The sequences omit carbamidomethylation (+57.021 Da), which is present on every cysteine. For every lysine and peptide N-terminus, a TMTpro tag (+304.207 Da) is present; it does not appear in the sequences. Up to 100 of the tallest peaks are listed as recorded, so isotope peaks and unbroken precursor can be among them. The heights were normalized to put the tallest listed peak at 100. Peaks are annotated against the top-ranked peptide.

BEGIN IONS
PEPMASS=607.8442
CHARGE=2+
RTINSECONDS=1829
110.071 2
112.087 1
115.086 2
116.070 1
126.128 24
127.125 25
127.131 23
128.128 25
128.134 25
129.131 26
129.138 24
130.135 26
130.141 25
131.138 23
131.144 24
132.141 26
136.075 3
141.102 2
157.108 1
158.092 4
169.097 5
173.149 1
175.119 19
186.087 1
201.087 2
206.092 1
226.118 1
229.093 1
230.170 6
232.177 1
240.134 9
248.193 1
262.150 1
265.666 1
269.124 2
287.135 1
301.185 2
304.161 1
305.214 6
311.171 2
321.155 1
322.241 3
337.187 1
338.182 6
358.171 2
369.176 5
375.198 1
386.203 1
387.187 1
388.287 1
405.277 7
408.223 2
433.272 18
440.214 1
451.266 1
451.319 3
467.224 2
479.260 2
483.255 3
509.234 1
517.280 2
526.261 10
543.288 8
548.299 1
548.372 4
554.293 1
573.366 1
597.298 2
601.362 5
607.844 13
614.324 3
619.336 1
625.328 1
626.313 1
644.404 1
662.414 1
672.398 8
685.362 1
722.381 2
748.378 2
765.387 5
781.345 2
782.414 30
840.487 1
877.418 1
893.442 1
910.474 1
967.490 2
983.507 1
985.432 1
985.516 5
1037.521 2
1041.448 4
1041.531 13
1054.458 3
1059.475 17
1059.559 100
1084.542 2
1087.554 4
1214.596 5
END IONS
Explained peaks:
y1 175.119
y2 304.161
y3 375.198
y5 543.288
y6 614.324
y7 685.362
y8 782.414
b1 433.272
b3 601.362
b4 672.398
b6 840.487
y1-H2O 157.108
y1-NH3 158.092
y2-NH3 287.135
y3-NH3 358.171
y5-NH3 526.261
y6-NH3 597.298
y8-NH3 765.387
a1 405.277
a3 573.366
a4 644.404
p++ 607.844
int. PAA 240.134
int. AAPA 311.171
int. PAAP 337.187
int. PAAE 369.176
int. PAAPA 408.223
int. PAAPAA 479.260
immonium R-NH3 112.087
intact tag 305.214
reporter ion 126.128
reporter ion 127.125
reporter ion 127.131
reporter ion 128.128
reporter ion 128.134
reporter ion 129.131
reporter ion 129.138
reporter ion 130.135
reporter ion 130.141
reporter ion 131.138
reporter ion 131.144
reporter ion 132.141
Call: QPAAPAAER
ID confidence: very high, 99%
PTMs: only the fixed ones
Mass error: -0.1 ppm
Protein match: Bromodomain PHD finger transcription factor (Bptf, A2A654)
Location: 11-19
Protein's organism: Mus musculus
Residues the ladder does not order: P5-A6
Further peaks fit a co-eluting peptide: ENAEEYR (2+), giving y2 338.182, y3 467.224, b2 548.299, b3 619.336, b4 748.378, y6 781.345, b5 877.418

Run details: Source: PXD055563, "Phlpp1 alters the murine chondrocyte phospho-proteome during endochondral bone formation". The sample analysed here came from Mus musculus. Conditions of this sample: material: chondrocytes; extract: total protein (unenriched); fraction: 04. The digest was prepared with trypsin. The measurements were made on Orbitrap Fusion Lumos.